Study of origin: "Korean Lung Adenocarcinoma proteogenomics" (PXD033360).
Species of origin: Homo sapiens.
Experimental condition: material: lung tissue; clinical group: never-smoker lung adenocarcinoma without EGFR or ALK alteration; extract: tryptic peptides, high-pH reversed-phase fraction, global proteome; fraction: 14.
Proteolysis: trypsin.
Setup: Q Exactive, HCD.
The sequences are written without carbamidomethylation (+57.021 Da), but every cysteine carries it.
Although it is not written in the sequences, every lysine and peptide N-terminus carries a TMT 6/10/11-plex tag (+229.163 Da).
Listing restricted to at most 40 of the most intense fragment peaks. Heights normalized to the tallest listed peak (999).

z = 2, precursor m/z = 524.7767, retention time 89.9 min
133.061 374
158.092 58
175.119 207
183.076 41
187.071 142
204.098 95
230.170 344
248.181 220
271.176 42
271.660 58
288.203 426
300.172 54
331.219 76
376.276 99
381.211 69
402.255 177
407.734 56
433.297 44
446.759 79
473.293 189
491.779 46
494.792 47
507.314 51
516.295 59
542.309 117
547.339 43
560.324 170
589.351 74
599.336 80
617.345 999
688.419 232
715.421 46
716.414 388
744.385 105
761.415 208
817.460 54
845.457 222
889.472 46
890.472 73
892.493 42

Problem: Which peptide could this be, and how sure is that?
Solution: TAASGVEAN
Match probability: 99%

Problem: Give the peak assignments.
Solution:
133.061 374 y1
158.092 58 ?
175.119 207 ?
183.076 41 ?
187.071 142 y2-NH3
204.098 95 y2
230.170 344 intact tag
248.181 220 ?
271.176 42 ?
271.660 58 ?
288.203 426 ?
300.172 54 ?
331.219 76 b1
376.276 99 ?
381.211 69 ?
402.255 177 b2
407.734 56 ?
433.297 44 ?
446.759 79 ?
473.293 189 b3
491.779 46 ?
494.792 47 ?
507.314 51 ?
516.295 59 ?
542.309 117 b4-H2O
547.339 43 ?
560.324 170 b4
589.351 74 a5
599.336 80 b5-H2O
617.345 999 b5
688.419 232 a6
715.421 46 ?
716.414 388 b6
744.385 105 ?
761.415 208 ?
817.460 54 a7
845.457 222 b7
889.472 46 ?
890.472 73 ?
892.493 42 ?

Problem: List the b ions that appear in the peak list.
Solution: b1, b2, b3, b4, b5, b6 and b7.

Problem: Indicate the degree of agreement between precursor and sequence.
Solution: Error -1.0 ppm vs. calculated m/z 524.7772.

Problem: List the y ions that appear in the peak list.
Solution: y1 and y2.

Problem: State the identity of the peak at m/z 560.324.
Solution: It is b4 at m/z 560.324: the first 4 residues (TAAS), charge 1+.